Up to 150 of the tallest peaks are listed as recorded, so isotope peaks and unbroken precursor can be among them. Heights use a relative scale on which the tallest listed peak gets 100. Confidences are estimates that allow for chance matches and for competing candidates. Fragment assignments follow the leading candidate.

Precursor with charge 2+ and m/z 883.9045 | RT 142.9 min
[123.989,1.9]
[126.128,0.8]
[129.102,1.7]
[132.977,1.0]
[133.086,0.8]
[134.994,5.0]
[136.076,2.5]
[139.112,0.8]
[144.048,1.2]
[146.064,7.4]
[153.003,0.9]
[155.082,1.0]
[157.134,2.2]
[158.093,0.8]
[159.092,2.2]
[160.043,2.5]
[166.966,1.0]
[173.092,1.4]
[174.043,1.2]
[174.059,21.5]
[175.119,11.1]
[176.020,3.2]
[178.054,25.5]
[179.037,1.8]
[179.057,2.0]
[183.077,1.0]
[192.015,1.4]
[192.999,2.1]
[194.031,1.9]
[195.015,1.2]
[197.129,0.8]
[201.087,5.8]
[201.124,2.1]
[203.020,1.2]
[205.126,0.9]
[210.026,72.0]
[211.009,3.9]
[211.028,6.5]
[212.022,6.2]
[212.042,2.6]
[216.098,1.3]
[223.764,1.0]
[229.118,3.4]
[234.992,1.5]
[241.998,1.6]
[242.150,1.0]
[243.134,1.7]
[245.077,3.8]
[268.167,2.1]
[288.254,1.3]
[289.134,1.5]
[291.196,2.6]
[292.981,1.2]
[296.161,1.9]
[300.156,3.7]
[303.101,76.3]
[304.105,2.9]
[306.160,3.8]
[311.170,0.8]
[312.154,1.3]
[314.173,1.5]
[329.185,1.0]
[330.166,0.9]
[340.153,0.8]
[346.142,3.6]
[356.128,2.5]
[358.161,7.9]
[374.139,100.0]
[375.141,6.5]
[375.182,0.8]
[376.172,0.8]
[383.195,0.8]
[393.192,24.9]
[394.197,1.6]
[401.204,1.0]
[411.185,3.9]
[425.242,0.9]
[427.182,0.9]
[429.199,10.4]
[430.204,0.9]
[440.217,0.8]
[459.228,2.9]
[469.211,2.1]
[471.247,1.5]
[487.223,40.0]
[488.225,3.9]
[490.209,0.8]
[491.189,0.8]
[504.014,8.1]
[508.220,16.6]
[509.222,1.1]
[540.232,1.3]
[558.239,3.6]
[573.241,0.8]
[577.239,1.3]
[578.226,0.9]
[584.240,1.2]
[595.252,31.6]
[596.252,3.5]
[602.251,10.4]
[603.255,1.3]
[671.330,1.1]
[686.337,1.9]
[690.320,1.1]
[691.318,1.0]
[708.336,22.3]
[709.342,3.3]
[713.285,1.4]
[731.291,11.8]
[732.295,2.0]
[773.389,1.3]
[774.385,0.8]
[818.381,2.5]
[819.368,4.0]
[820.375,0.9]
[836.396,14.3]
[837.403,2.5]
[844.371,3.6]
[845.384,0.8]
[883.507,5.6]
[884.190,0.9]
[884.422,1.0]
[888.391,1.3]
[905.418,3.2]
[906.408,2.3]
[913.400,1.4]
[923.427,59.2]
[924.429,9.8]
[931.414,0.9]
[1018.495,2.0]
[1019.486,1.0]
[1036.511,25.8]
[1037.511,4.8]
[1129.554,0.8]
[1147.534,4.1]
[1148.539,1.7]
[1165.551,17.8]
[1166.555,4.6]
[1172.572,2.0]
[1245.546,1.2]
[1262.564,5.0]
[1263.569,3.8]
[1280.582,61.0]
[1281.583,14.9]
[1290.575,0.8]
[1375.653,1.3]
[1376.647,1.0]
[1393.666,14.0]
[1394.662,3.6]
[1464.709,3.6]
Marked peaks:
175.119 y1 +R
306.160 y2 +M
393.192 y3 +S
508.220 y4 +D
595.252 y5 +S
708.336 y6 +L
836.396 y7 +Q
923.427 y8 +S
1036.511 y9 +L
1165.551 y10 +E
1280.582 y11 +D
1393.666 y12 +I
1464.709 y13 +A
174.059 b1 +(+42.01)-M
303.101 b2 +E
374.139 b3 +A
487.223 b4 +I
602.251 b5 +D
731.291 b6 +E
844.371 b7 +L
931.414 b8 +S
158.093 y1-NH3
289.134 y2-NH3
375.182 y3-H2O
490.209 y4-H2O
491.189 y4-NH3
577.239 y5-H2O
578.226 y5-NH3
690.320 y6-H2O
818.381 y7-H2O
819.368 y7-NH3
905.418 y8-H2O
906.408 y8-NH3
1018.495 y9-H2O
1147.534 y10-H2O
1262.564 y11-H2O
1375.653 y12-H2O
356.128 b3-H2O
469.211 b4-H2O
584.240 b5-H2O
713.285 b6-H2O
913.400 b8-H2O
146.064 a1
346.142 a3
459.228 a4
173.092 internal EA-CO
183.077 internal EA-H2O
201.087 internal EA
201.124 internal LS
216.098 internal SQ
229.118 internal ID
242.150 internal QL
243.134 internal EL
245.077 internal DE
296.161 internal EAI-H2O
300.156 internal AID
311.170 internal LSQ-H2O
312.154 internal ELS-H2O
314.173 internal EAI
329.185 internal LSQ
330.166 internal ELS
340.153 internal IDE-H2O
358.161 internal IDE
429.199 internal EAID
471.247 internal IDEL
304.105 b2+i
375.141 b3+i
394.197 y3+i
430.204 internal EAID+i
488.225 b4+i
509.222 y4+i
596.252 y5+i
603.255 b5+i
691.318 y6-H2O+i
709.342 y6+i
732.295 b6+i
820.375 y7-NH3+i
837.403 y7+i
924.429 y8+i
1037.511 y9+i
1148.539 y10-H2O+i
1166.555 y10+i
1263.569 y11-H2O+i
1281.583 y11+i
1376.647 y12-H2O+i
1394.662 y12+i
Proposed peptide: (+42.01)-MEAIDELSQLSDSMR
Chance of being right: 99%
Other contenders: n/a
Modifications: acetylation on the N-terminus | Intensity explained: 78% | Backbone bonds with an ion: 14 of 14 | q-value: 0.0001

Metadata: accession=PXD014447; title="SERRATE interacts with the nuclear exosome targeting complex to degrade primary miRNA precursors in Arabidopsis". Sampled organism(s): Arabidopsis thaliana. Flowers ground in liquid nitrogen, lysed, anti-GFP or anti-FLAG magnetic microbead IP (μMACS), elution, trypsin digestion; nanoLC-MS/MS on EASY-nanoLC-1000 with Q Exactive Plus; Mascot/Proline, spectral counting. The protein sample was treated with trypsin for digestion.